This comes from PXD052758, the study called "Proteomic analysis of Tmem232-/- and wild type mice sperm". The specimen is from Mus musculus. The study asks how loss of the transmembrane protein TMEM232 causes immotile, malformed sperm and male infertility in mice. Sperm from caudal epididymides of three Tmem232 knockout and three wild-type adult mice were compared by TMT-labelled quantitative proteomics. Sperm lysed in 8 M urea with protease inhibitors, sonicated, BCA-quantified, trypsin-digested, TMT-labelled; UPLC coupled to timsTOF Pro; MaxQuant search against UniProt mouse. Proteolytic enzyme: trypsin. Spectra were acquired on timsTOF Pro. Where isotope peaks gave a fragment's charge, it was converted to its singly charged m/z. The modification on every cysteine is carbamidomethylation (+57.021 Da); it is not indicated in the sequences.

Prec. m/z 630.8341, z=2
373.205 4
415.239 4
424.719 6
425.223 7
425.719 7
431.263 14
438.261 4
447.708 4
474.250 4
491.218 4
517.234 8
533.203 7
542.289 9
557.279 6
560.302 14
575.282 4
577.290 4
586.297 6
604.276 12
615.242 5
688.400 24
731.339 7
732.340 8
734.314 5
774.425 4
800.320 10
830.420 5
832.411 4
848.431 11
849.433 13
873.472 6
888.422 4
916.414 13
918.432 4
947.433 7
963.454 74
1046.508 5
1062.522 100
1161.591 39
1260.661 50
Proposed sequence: VVVDCKEVGQK, 99%
PTMs: only the fixed ones | Elemental formula: C53H93N15O18S | Matched intensity: 67% | Cleavages seen: 7 of 10 | Taxon: Mus musculus | Observed mass: 1259.654 Da
Interpreted peaks:
1062.522  y9
963.454  y8
1260.661  p
1161.591  y10
688.400  y6
431.263  y4
560.302  y5
848.431  y7
542.289  y5-18
533.203  int. DCKE
424.719  y7^2+
830.420  b7